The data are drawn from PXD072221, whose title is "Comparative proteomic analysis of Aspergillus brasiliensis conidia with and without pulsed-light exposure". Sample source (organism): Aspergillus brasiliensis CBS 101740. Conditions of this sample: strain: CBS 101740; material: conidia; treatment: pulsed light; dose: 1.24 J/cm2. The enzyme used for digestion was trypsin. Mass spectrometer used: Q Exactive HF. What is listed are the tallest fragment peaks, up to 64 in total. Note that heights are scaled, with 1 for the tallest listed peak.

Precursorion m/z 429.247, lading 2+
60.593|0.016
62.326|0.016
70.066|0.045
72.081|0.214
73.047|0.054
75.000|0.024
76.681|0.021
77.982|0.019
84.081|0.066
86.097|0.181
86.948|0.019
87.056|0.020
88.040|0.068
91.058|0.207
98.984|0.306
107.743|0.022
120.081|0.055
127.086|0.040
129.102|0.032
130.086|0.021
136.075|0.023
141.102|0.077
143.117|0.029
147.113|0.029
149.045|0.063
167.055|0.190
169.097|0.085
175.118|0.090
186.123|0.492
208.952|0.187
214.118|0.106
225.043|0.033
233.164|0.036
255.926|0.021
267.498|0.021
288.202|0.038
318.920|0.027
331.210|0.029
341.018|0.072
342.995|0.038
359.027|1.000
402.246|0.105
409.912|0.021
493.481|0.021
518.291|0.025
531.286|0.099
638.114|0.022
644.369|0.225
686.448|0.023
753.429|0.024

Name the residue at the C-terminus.
R (arginine).

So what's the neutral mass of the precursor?
Evaluating 2 × (m/z − 1.00728) gives 856.479 Da.

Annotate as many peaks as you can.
{"175.118": "y1 +R", "331.210": "y3 +GV", "402.246": "y4 +A", "531.286": "y5 +E", "644.369": "y6 +L", "214.118": "b2 +NV", "87.056": "a1", "186.123": "a2", "72.081": "imm. V", "86.097": "imm. L/I"}

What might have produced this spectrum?
NVLEAGVR
Assignment confidence: confident, 98%

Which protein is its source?
3-isopropylmalate dehydrogenase (ASPBRDRAFT_39306, A0A1L9URB3), residues 332 to 339.

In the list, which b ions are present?
b2.

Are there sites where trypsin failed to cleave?
Count: 0.

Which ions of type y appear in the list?
y1, y3, y4, y5 and y6.